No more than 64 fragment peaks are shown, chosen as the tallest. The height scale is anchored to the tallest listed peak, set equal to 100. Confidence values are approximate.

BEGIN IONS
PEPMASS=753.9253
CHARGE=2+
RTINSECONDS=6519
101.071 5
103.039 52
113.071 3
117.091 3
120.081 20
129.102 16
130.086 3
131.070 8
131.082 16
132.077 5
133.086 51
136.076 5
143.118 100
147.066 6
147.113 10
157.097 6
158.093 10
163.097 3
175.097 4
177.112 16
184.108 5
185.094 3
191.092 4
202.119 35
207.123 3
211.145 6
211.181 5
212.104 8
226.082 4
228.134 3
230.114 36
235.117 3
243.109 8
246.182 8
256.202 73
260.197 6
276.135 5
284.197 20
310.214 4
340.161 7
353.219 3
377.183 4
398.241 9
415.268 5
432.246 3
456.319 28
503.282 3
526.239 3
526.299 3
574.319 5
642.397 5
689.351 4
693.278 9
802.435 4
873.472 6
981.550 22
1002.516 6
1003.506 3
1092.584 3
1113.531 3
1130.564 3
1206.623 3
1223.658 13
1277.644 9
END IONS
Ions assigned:
147.113,y1
246.182,y2
456.319,y4
642.397,y5
981.550,y8
1223.658,y10
284.197,b2
398.241,b3
526.299,b4
129.102,y1-H2O
130.086,y1-NH3
1092.584,y9-NH3
1206.623,y10-NH3
1130.564,b9-H2O
143.118,a1
256.202,a2
184.108,internal-PN-CO
211.145,internal-PL
212.104,internal-PN
228.134,internal-LN
243.109,internal-NQ
310.214,internal-PLV
340.161,internal-NQP
526.239,internal-PNQW
101.071,immonium Q
Sequence: (cam)-LLNQPNQWPLVK
Estimated confidence: 70%
Runners-up: none of these [30%]

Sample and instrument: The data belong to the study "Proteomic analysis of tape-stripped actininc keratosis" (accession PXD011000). Derived from Homo sapiens. The study evaluates tape stripping of the stratum corneum as a non-invasive way to profile the skin proteome in actinic keratosis. Tape strips from lesional and normal skin of five patients were analysed by label-free LC-MS/MS, each in two technical replicate injections. Experimental condition: material: skin stratum corneum (tape strip); clinical group: actinic keratosis lesion. The peptides result from digestion with trypsin. Data were collected with HCD fragmentation on Q Exactive.